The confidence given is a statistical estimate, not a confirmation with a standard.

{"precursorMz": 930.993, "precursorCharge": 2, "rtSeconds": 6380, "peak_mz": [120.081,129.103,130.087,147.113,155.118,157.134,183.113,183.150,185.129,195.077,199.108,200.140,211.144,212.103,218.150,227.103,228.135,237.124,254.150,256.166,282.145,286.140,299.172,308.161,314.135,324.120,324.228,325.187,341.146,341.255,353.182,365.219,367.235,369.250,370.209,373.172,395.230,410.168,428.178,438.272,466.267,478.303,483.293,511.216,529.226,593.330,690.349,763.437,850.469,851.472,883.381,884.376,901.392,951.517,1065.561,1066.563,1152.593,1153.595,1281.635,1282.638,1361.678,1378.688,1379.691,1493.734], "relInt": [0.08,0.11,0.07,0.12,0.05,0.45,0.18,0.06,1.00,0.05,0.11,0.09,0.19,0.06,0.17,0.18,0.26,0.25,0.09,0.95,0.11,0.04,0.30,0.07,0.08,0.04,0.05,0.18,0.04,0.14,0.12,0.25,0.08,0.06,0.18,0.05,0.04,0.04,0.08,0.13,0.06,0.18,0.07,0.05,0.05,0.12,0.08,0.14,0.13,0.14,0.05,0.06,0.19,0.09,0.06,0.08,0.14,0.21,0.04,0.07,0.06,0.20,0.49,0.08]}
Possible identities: {"LAALNPESNTSGLDIFAK": "99%"}
Mods: none | Theoretical neutral mass: 1859.9629 Da | Matched intensity: 70% | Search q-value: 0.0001 | Source protein: Chloride intracellular channel protein 1 (Clic1, Q9Z1Q5) | Residues: 96-113 | Taxon: Mus musculus
Ion assignments: 185.129 is b2, 256.166 is b3, 157.134 is a2, 299.172 is int. ALN, 228.135 is int. LN, 365.219 is y3, 1378.688 is y13, 370.209 is int. AALN, 325.187 is int. LNP, 478.303 is y4, 227.103 is int. PE, 218.150 is y2, 1152.593 is y11, 763.437 is y7, 341.255 is a4, 851.472 is y8 M+1, 850.469 is y8, 593.330 is y5, 147.113 is y1, 129.103 is y1-H2O, 199.108 is int. PE-CO, 951.517 is y9, 200.140 is y2-H2O, 428.178 is int. NPES, 314.135 is int. PES, 1066.563 is y10 M+1, 120.081 is imm(F), 483.293 is b5, 130.087 is y1-NH3, 369.250 is b4, 466.267 is b5-NH3, 1065.561 is y10, 212.103 is int. NP, 373.172 is int. SGLD, 529.226 is int. PESNT, 286.140 is int. GLD, 1281.635 is y12, 341.146 is int. NPE

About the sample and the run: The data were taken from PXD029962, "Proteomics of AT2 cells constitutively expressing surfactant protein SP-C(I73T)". Species of origin: Mus musculus. Conditions of this sample: strain: C57BL/6J; material: isolated lung alveolar type 2 cells; genotype: Sftpc I73T knock-in (I73T/CreERT). enzyme=trypsin. The fragmentation method was HCD, and the measurements were made on Q Exactive HF.